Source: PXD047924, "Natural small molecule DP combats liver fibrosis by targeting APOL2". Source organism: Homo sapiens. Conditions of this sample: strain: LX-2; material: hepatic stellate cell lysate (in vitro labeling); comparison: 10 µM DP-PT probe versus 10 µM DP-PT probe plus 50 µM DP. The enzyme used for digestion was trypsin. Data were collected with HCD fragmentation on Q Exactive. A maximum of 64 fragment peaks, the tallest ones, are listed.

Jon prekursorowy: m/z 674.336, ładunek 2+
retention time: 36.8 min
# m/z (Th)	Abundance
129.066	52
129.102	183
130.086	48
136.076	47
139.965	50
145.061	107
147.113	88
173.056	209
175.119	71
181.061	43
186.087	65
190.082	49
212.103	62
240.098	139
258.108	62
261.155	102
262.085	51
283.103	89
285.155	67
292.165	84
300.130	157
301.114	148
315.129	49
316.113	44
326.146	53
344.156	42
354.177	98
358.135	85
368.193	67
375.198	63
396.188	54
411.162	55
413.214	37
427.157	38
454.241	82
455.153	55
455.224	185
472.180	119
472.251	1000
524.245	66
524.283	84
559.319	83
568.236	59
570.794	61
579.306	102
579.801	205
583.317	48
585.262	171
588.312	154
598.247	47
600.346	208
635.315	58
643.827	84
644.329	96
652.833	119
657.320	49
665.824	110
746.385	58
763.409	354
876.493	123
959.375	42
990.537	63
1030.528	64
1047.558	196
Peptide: [Carbamyl]-EQGNIYKPNNK
Estimated confidence: fairly confident, 90%
Alternative assignments: none found
Modified residues: carbamylation on the N-terminus | Intensity explained: 74% | Protein: Caveolin-1 (CAV1, Q03135)
Fragment assignments:
y1-18	129.102
y1-17	130.086
imm Y	136.076
a1	145.061
y1	147.113
b1	173.056
internal QG	186.087
internal PN	212.103
y2	261.155
b2-18	283.103
internal GNI	285.155
y5-17(2+)	292.165
internal QGN	300.130
b2	301.114
internal PNN	326.146
b3	358.135
y3	375.198
internal QGNI	413.214
y4-18	454.241
b4-17	455.153
y4-17	455.224
b4	472.180
y4	472.251
y9(2+)	524.283
b5-17	568.236
y10-17(2+)	579.801
y5-17	583.317
b5	585.262
y10(2+)	588.312
y5	600.346
precursor-17(2+)	665.824
y6-17	746.385
y6	763.409
y7	876.493
y8	990.537
y9-17	1030.528
y9	1047.558